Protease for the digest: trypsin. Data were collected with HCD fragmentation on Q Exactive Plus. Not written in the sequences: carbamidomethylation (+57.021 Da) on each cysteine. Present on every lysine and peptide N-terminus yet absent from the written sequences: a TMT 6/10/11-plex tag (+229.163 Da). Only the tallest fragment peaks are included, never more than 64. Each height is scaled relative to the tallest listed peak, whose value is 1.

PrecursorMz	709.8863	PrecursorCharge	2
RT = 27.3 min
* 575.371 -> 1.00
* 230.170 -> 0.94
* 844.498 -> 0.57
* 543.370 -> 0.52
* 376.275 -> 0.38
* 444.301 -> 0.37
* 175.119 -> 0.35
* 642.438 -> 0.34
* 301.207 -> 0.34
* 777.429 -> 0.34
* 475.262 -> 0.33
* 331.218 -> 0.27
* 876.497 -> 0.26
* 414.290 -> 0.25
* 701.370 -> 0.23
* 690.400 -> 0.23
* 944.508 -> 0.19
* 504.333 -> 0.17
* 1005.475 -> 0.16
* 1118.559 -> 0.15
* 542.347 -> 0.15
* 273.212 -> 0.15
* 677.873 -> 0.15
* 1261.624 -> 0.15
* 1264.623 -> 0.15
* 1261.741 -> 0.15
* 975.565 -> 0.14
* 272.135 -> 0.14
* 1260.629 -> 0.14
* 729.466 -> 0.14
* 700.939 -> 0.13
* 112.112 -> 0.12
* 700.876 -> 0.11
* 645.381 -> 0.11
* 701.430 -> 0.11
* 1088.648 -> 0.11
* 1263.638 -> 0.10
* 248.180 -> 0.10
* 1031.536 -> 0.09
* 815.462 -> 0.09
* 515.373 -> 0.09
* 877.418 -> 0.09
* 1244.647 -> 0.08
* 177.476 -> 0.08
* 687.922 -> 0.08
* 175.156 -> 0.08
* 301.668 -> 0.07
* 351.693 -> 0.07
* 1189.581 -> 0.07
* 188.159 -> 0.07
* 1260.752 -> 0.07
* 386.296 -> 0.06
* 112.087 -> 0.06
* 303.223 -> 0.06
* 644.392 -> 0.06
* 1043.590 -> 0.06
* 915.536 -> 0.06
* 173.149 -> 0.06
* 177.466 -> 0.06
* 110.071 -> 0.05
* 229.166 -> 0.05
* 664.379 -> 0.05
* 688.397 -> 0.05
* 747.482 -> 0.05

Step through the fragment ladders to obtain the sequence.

The precursor's neutral mass is 1417.758 Da, given m/z 709.8863 and charge 2+.

Reading the y ions from the C-terminus, with water plus a proton (19.018) as the start:
y1 175.119: +156.101 = R
y(n) 475.262: +300.143 = a gap, not read here
y(n) 877.418: +402.156 = a gap, not read here
y(n) 1005.475: +128.057 = Q
y(n) 1118.559: +113.084 = L/I
Last y -> MH+ (whole peptide): 300.21 = A with the terminal +229.16

b-ion series, N-terminus onward, starting at 1.007 (a proton):
b1 301.207: +300.200 = A with the terminal +229.16
b2 414.290: +113.083 = L/I
b3 542.347: +128.057 = Q
b5 815.462: +273.115 = tentatively C(+57.02) + L/I, or S + W, order unknown
b6 944.508: +129.046 = E
b7 1031.536: +87.028 = S
b9 1244.647: +213.111 = tentatively G + R, or N + V, order unknown
From: last b ion; to: whole peptide (MH+ - H2O); difference: 156.11 = R

Putting the steps together: ALQ[273.115 Da]ES[213.111 Da]R. This is not a full sequence. L = Leu or Ile.

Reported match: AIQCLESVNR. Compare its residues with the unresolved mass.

273.115 Da is C[Carbamidomethyl]L, whose residues add up to 273.115.
213.111 Da is VN, whose residues add up to 213.111.
Its calculated mass is 1417.755 Da, and the precursor gives 1417.758.

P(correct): 99%
Annotation: 230.170 = tag ion, 175.119 = y_1, 301.207 = b_1, 475.262 = y_4, 414.290 = b_2, 701.370 = parent-NH3 2+, 944.508 = b_6, 1005.475 = y_8, 1118.559 = y_9, 542.347 = b_3, 273.212 = a_1, 272.135 = y_2-NH3, 700.876 = parent-H2O 2+, 1031.536 = b_7, 815.462 = b_5, 877.418 = y_7, 1244.647 = b_9, 386.296 = a_2, 112.087 = imm R-NH3